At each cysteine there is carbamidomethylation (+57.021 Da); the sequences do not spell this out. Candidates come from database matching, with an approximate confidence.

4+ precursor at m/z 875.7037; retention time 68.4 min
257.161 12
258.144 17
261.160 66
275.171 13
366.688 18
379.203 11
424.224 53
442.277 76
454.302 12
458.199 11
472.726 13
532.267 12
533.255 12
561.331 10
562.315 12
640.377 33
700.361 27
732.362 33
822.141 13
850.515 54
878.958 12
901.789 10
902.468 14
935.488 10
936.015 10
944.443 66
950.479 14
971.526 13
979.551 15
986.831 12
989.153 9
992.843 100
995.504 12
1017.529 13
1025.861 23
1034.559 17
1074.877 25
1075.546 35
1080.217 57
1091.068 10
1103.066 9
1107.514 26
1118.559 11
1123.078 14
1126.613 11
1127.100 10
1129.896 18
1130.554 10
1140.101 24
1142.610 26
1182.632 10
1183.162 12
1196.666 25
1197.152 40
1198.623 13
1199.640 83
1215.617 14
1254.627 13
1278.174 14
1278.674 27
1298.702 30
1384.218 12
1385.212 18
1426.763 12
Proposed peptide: LFYVPQRPYMTLGTLRDQVIYPDGREDQK with an M+1 precursor (very likely)
Mods: none; Formula: C158H244N42O46S; Calculated monoisotopic mass: 3497.7766 Da; Taxon: Homo sapiens
Assignments:
* 275.171 = y2
* 732.362 = y6
* 366.688 = y6²⁺
* 944.443 = y8
* 472.726 = y8²⁺
* 1107.514 = y9
* 995.504 = y17²⁺
* 992.843 = y25³⁺
* 1025.861 = y26³⁺
* 1080.217 = y27³⁺
* 261.160 = b2
* 424.224 = b3
* 1140.101 = b19²⁺
* 1278.174 = b21²⁺
* 1384.218 = b23²⁺
* 1075.546 = b27³⁺
* 257.161 = y2-H2O
* 258.144 = y2-NH3
* 1017.529 = b17-H2O²⁺
* 458.199 = DGRE internal
* 1278.674 = b21²⁺ 13C

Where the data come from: The sample was taken from Homo sapiens. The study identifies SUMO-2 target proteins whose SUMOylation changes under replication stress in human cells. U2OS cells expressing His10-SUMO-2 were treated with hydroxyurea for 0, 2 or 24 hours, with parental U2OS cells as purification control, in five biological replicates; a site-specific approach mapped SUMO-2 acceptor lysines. Sample conditions: strain: U2OS; treatment: hydroxyurea; time: 24 h; extract: His10-SUMO-2 conjugate purification (denaturing). The proteins were cleaved with trypsin. Fragmentation = HCD.